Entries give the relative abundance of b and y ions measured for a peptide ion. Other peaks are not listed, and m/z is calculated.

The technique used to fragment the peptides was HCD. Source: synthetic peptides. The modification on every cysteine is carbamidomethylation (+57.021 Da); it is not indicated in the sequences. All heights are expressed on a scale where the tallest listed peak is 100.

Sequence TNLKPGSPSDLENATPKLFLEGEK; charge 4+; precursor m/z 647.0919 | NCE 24
216.098 42 b(2)
329.182 12 b(3)
333.177 3 y(3)
349.695 3 b(7)++
398.222 8 b(8)++
441.738 8 b(9)++
457.277 3 b(4)
499.251 12 b(10)++
530.291 5 y(14)+++
530.805 7 y(9)++
555.793 3 b(11)++
568.633 3 y(15)+++
575.304 2 y(5)
581.329 5 y(10)++
611.351 2 b(6)
616.848 5 y(11)++
620.314 3 b(12)++
629.995 100 y(17)+++
659.005 3 y(18)+++
673.869 25 y(12)++
698.383 32 b(7)
710.364 23 y(20)+++
738.391 43 y(13)++
753.062 20 y(21)+++
790.757 32 y(22)+++
794.933 20 y(14)++
795.436 18 b(8)
828.771 12 y(23)+++
852.446 32 y(15)++
882.468 2 b(9)
895.962 23 y(16)++
944.489 12 y(17)++
997.495 5 b(10)
1060.604 3 y(9)
1065.042 15 y(20)++

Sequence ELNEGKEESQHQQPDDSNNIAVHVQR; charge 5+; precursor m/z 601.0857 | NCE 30
175.119 9 y(1)
243.134 6 b(2)
270.156 25 y(4)++
303.178 14 y(2)
319.690 16 y(5)++
355.209 40 y(6)++
402.246 26 y(3)
411.751 19 y(7)++
468.772 17 y(8)++
488.911 19 y(13)+++
525.794 18 y(9)++
539.305 68 y(4)
569.310 17 y(10)++
622.270 2 b(16)+++
626.823 24 y(11)++
638.373 51 y(5)
641.289 4 b(11)++
684.337 11 y(12)++
691.667 4 y(18)+++
705.318 16 b(12)++
709.410 100 y(6)
732.863 29 y(13)++
734.681 4 y(19)+++
769.348 7 b(13)++
777.695 2 y(20)+++
822.494 12 y(7)
936.537 6 y(8)

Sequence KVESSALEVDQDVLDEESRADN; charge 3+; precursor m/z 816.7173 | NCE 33
133.061 37 y(1)
228.171 5 b(2)
248.088 8 y(2)
357.213 11 b(3)
422.724 10 b(8)++
475.226 14 y(4)
529.772 4 b(10)++
531.277 8 b(5)
562.258 38 y(5)
602.314 36 b(6)
651.315 8 b(12)++
691.301 26 y(6)
715.398 51 b(7)
820.343 53 y(7)
844.441 87 b(8)
935.370 100 y(8)
943.509 53 b(9)
1048.454 77 y(9)
1058.536 26 b(10)
1147.523 16 y(10)
1158.546 17 b(21)++
1186.595 7 b(11)
1262.550 11 y(11)
1301.622 26 b(12)
1400.690 7 b(13)

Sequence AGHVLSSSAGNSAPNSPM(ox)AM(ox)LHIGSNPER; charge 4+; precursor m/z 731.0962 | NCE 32
129.066 7 b(2)
175.119 20 y(1)
266.125 17 b(3)
365.193 23 b(4)
401.214 7 y(3)
434.220 7 b(10)++
478.277 20 b(5)
491.241 7 b(11)++
495.571 7 y(13)+++
534.757 23 b(12)++
565.309 13 b(6)
594.947 43 y(16)+++
602.289 7 y(5)
620.809 7 y(11)++
652.341 10 b(7)
659.311 43 y(6)
694.326 7 y(12)++
717.330 3 b(22)+++
739.373 10 b(8)
742.853 47 y(13)++
772.395 23 y(7)
786.369 27 y(14)++
810.410 20 b(9)
815.369 3 y(24)+++
843.390 20 y(15)++
867.432 23 b(10)
891.917 100 y(16)++
909.454 20 y(8)
927.435 10 y(17)++
981.475 10 b(11)
1022.538 7 y(9)
1068.507 3 b(12)
1139.544 13 b(13)
1169.573 7 y(10)
1240.610 3 y(11)

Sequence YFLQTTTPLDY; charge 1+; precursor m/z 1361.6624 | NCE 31
182.081 2 y(1)
297.108 11 y(2)
311.139 86 b(2)
410.192 6 y(3)
424.223 29 b(3)
507.245 100 y(4)
552.282 19 b(4)
608.293 43 y(5)
653.329 21 b(5)
709.340 7 y(6)
754.377 3 b(6)
810.388 3 y(7)
855.425 3 b(7)

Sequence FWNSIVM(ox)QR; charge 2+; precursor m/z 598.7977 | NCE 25
175.119 4 y(1)
303.178 6 y(2)
334.155 72 b(2)
432.224 4 y(7)++
448.198 15 b(3)
450.213 17 y(3)
525.263 11 y(8)++
535.230 10 b(4)
549.281 59 y(4)
648.314 4 b(5)
662.365 20 y(5)
749.397 38 y(6)
863.440 100 y(7)
1049.520 3 y(8)

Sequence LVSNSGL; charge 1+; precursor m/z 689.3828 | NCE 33
132.102 30 y(1)
189.123 20 y(2)
213.160 100 b(2)
276.155 81 y(3)
300.192 30 b(3)
390.198 16 y(4)
477.230 28 y(5)
501.267 22 b(5)
558.288 6 b(6)
576.299 8 y(6)

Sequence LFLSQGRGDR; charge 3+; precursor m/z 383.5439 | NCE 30
175.119 33 y(1)
261.160 9 b(2)
280.649 2 y(5)++
344.678 2 y(6)++
347.167 2 y(3)
374.244 2 b(3)
388.194 30 y(7)++
444.736 100 y(8)++
518.270 65 y(9)++